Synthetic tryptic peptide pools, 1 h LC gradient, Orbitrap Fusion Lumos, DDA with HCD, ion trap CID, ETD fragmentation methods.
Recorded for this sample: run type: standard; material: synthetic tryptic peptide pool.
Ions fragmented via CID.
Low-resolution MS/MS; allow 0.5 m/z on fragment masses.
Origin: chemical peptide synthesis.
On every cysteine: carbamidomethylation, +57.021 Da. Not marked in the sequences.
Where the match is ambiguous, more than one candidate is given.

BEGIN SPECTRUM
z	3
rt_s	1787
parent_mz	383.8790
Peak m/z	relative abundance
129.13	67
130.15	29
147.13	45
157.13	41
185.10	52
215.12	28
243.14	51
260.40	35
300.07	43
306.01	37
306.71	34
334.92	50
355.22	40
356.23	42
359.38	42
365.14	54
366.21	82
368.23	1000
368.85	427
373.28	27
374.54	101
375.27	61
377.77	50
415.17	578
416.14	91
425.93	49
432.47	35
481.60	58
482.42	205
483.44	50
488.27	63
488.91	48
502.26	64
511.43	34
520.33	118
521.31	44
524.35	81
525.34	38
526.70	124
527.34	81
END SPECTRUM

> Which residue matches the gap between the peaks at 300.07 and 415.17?
Peak-to-peak difference 115.10; matches aspartate (D), residue mass 115.03.

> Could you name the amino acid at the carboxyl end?
Lysine, symbol K.

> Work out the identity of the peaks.
y1-H2O 129.13 | y1 147.13 | a2 157.13 | b2 185.10 | b3 300.07 | y3-NH3 356.23 | y6(2+) 368.23 | y3 373.28 | b4 415.17 | b4 13C 416.14 | y4 520.33 | y4 13C 521.31

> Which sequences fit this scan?
SPDDSKFLLK
Confidence: near certain, 98%

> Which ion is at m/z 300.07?
Peak m/z 300.07 -> b3: the first 3 residues (SPD), charge 1+.

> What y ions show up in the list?
y1, y3, y4 and y6.

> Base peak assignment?
The signal at m/z 368.23 is annotated y6(2+): the last 6 residues (SKFLLK), charge 2+.